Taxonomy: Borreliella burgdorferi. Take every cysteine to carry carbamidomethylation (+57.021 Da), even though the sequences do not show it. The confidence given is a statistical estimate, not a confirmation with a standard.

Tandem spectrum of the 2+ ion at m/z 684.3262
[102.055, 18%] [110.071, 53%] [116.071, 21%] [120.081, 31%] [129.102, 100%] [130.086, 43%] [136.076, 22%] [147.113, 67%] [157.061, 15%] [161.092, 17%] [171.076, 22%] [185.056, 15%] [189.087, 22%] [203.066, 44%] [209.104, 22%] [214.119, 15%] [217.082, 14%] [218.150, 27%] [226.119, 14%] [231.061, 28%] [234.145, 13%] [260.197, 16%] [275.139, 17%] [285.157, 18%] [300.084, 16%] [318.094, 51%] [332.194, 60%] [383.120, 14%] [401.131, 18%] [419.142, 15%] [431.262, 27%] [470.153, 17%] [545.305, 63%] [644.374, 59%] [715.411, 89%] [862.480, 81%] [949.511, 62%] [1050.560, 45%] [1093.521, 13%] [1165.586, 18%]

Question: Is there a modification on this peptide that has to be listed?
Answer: Yes, record deamidation on N2.

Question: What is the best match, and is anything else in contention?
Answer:
  SN[Deamidated]DTSFAVNVNAK (99%)

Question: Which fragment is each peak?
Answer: [(120.081, "F immonium"), (129.102, "y1-H2O"), (130.086, "y1-NH3"), (147.113, "y1"), (161.092, "TS-CO internal"), (171.076, "TS-H2O internal"), (185.056, "b2-H2O"), (189.087, "TS internal"), (203.066, "b2"), (214.119, "VN internal"), (217.082, "DT internal"), (218.150, "y2"), (231.061, "N[Deamidated]D internal"), (285.157, "AVN internal"), (300.084, "b3-H2O"), (318.094, "b3"), (332.194, "y3"), (401.131, "b4-H2O"), (419.142, "b4"), (431.262, "y4"), (545.305, "y5"), (644.374, "y6"), (715.411, "y7"), (862.480, "y8"), (949.511, "y9"), (1050.560, "y10"), (1165.586, "y11")]

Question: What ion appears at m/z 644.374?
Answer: The ion at m/z 644.374 is y6, corresponding to the last 6 residues (VNVNAK), charge 1+.